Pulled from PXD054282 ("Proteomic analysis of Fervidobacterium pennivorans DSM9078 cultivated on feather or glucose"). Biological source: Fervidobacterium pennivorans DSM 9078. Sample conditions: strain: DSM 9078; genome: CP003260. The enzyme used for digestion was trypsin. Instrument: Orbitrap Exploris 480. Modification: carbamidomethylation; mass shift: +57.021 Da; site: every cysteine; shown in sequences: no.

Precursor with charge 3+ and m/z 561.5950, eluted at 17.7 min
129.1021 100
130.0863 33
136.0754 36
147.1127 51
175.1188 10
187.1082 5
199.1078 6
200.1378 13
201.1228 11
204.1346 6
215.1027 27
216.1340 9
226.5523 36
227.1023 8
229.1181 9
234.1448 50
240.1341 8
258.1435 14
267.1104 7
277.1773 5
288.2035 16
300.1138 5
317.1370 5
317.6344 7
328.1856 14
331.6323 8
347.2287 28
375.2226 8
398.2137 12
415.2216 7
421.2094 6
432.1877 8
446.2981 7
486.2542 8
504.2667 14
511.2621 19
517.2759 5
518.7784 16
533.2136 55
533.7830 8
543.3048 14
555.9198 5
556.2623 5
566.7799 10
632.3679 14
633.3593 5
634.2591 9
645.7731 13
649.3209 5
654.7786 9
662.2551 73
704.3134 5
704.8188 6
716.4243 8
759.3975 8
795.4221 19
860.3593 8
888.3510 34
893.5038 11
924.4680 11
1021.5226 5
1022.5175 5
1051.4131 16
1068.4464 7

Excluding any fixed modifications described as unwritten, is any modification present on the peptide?
None.

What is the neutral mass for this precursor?
1681.763 Da, i.e. (m/z − 1.00728) × 3.

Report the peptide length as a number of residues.
It has 13 residues.

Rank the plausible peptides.
CRTDEPEYKEVEK 0.99

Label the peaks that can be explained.
129.1021 [y1-H2O+], 130.0863 [y1-NH3+], 136.0754 [Y immonium], 147.1127 [y1+], 199.1078 [int. EP-CO], 201.1228 [int. EV-CO], 227.1023 [int. EP], 229.1181 [int. EV], 258.1435 [y2-H2O+], 267.1104 [b4++], 300.1138 [b2-NH3+], 317.1370 [b2+], 331.6323 [b5++], 375.2226 [y3+], 398.2137 [y6++], 421.2094 [int. EYK], 486.2542 [y4-H2O+], 504.2667 [y4+], 511.2621 [y8++], 533.2136 [b4+], 555.9198 [precursor-NH3+++], 566.7799 [y9-H2O++], 632.3679 [y5+], 634.2591 [a5+], 645.7731 [b10-H2O++], 654.7786 [b10++], 662.2551 [b5+], 704.3134 [b11++], 704.8188 [b11++ isotope], 795.4221 [y6+], 860.3593 [a7+], 888.3510 [b7+], 924.4680 [y7+], 1021.5226 [y8+], 1022.5175 [y8+ isotope], 1051.4131 [b8+]

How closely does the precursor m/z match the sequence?
Error +0.8 ppm vs. calculated m/z 561.5945.

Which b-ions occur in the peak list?
b2, b4, b5, b7, b8, b10 and b11.

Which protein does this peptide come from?
Oligopeptide/dipeptide ABC transporter, ATP-binding protein (Ferpe_1459, H9UDD5), residues 300 to 312.